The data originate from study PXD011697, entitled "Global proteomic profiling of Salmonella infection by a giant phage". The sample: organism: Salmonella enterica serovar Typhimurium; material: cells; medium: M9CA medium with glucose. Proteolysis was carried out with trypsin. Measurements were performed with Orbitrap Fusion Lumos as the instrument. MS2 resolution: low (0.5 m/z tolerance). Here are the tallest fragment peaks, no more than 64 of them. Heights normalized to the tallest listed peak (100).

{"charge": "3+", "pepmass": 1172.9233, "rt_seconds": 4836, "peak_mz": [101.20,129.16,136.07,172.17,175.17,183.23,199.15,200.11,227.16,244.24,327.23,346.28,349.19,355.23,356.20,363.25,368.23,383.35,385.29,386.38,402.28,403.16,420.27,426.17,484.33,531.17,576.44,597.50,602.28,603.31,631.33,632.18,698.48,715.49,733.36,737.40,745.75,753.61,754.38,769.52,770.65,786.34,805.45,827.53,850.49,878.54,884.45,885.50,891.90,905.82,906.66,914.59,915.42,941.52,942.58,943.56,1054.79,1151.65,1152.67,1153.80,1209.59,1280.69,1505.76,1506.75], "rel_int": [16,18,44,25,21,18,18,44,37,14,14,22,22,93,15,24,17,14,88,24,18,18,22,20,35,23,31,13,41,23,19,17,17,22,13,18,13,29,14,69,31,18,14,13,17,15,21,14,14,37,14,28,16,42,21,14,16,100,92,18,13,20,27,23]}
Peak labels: 175.17 y1 +R; 385.29 y3 +PI; 484.33 y4 +V; 597.50 y5 +I; 698.48 y6 +T; 769.52 y7 +A; 884.45 y8 +D; 941.52 y9 +G; 1151.65 y11 +PL; 576.44 y11(2+); 1505.76 y14 +PEQ; 753.61 y14(2+); 200.11 b2 +QA; 363.25 b3 +Y; 420.27 b4 +G; 914.59 b16(2+); 368.23 y3-17; 403.16 b4-17; 531.17 b5-17; 602.28 b6-17; 786.34 b8-17; 172.17 a2; 402.28 b4-18 or b8(2+); 1054.79 y10 or b19(2+); 136.07 immonium Y; 386.38 y3 13C; 770.65 y7 13C; 885.50 y8 13C; 942.58 y9 13C; 1152.67 y11 13C; 1506.75 y14 13C
ID: QAYGQALAM[Oxidation]YHGQTYQIAPEQPLGDATIVPIR
P(correct): 99%
Precursor error: -0.8 ppm | Explained intensity: 61% | Bond coverage: 14 of 31 | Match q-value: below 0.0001 | Observed mass: 3515.748 Da